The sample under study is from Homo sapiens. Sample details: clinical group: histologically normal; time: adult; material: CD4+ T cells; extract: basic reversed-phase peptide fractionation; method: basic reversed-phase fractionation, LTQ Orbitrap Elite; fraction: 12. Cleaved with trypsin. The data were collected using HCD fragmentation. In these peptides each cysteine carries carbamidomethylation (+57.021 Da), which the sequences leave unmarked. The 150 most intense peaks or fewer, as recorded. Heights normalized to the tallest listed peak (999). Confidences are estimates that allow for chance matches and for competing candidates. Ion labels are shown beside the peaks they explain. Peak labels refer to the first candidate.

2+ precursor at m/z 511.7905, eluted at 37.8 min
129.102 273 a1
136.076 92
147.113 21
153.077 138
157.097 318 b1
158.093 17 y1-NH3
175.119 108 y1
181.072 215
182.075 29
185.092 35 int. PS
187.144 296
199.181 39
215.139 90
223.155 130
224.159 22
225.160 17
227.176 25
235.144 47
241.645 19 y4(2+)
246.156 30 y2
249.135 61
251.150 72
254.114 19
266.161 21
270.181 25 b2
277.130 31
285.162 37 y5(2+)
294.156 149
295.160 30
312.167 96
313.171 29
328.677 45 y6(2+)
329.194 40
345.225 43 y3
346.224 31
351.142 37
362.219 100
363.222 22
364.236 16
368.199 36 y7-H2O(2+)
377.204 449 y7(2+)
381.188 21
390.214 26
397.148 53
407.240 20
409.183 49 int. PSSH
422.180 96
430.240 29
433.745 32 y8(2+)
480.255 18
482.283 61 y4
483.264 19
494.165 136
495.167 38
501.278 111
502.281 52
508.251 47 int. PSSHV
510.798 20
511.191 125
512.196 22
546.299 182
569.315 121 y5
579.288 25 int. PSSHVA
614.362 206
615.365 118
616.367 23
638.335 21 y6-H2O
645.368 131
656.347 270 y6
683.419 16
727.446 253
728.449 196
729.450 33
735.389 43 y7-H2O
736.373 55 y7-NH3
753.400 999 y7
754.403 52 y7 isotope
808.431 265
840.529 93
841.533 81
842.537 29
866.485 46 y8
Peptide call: (carb)-LLPSSHVAR (0.99)
Calculated mass: 1021.5669 Da
Share of listed intensity explained: 43%
Backbone bonds with an ion: 8 of 8
Protein match: Structural maintenance of chromosomes flexible hinge domain-containing protein 1 (SMCHD1, A6NHR9)
Residues: 1030-1038